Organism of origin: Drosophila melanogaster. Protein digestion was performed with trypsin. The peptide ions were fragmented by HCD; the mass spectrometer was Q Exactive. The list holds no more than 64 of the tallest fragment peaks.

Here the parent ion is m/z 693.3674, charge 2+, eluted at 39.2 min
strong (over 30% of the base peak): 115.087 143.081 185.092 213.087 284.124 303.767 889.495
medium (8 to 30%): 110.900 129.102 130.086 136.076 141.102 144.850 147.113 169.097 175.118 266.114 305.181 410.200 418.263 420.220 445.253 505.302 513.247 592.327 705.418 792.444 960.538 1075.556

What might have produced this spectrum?
AAAPDAPSLSSLSAK (99%)

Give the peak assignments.
115.087: a2
129.102: y1-H2O
130.086: y1-NH3
141.102: int. AP-CO
143.081: b2
147.113: y1
169.097: int. AP
185.092: int. PS
213.087: int. PD
284.124: int. APD
305.181: y3
418.263: y4
445.253: y9²⁺
505.302: y5
592.327: y6
705.418: y7
792.444: y8
889.495: y9
960.538: y10
1075.556: y11